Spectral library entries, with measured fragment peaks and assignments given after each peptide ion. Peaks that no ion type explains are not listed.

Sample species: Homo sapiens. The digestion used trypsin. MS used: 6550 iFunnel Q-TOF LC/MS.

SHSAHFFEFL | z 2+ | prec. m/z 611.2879
(120.081 1.00) (imm. F)
(279.171 0.80) (y2)
(545.736 0.54) (b9++)
(472.201 0.45) (b8++)
(132.103 0.38) (y1)
(943.407 0.32) (b8)
(424.187 0.21) (FFE internal)
(667.295 0.18) (b6)
(197.102 0.17) (a2)
(814.360 0.17) (b7)
(536.728 0.16) (b9-H2O++)
(407.677 0.14) (b7++)
(520.225 0.11) (b5)
(102.055 0.11) (imm. E)
(225.097 0.11) (b2)
(383.164 0.11) (b4)
(110.072 0.10) (imm. H)
(312.125 0.09) (b3)
(639.298 0.09) (a6)
(602.784 0.09) (precursor-NH3++)
(997.467 0.08) (y8)
Confidence: high